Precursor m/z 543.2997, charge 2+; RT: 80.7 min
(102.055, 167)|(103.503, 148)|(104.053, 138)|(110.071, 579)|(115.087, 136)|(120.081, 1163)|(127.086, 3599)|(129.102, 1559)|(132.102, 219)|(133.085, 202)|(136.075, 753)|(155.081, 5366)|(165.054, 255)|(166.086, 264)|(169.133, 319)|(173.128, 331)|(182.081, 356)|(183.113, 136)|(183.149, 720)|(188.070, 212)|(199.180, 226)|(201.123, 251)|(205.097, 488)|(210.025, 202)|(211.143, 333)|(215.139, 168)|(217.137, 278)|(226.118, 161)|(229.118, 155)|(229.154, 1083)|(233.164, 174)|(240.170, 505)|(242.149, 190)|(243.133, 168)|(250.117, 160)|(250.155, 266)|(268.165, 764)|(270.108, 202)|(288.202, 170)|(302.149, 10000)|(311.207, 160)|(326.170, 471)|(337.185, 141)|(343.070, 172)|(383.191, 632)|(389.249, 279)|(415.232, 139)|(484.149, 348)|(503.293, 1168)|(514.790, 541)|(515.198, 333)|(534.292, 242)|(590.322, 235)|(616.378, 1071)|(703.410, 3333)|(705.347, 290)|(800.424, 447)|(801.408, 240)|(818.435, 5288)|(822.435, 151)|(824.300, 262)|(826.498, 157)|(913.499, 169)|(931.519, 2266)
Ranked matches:
1) GPLDSLNTRL (prob. 99%)
Modified residues: none
Elemental formula: C46H80N14O16
Mass error: -2.6 ppm
Intensity explained: 56%
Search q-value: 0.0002
From protein: Pyruvate carboxylase, mitochondrial (PC, P11498)
Residues: 1028-1037
Precursor neutral mass: 1084.585 Da
Order taken from the database: none
Interpreted peaks:
  127.086 a2
  132.102 y1
  155.081 b2
  173.128 SL-CO internal
  183.113 SL-H2O internal
  183.149 PL-CO internal
  201.123 SL internal
  211.143 PL internal
  229.118 LD internal
  240.170 a3
  250.155 b3-H2O
  268.165 b3
  288.202 y2
  326.170 PLD internal
  383.191 b4
  389.249 y3
  503.293 y4
  514.790 y9²⁺
  534.292 parent-H2O²⁺
  616.378 y5
  703.410 y6
  800.424 y7-H2O
  801.408 y7-NH3
  818.435 y7
  931.519 y8

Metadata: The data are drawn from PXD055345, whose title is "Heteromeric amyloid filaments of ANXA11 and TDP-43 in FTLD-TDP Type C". In terms of species, the sample is from Homo sapiens. Conditions of this sample: material: prefrontal cortex, sarkosyl-insoluble filament extract; clinical group: FTLD-TDP type C; extract: sarkosyl-insoluble, chymotrypsin digest; fraction: 4. Cleaved with chymotrypsin. These are HCD spectra acquired on Q Exactive Plus.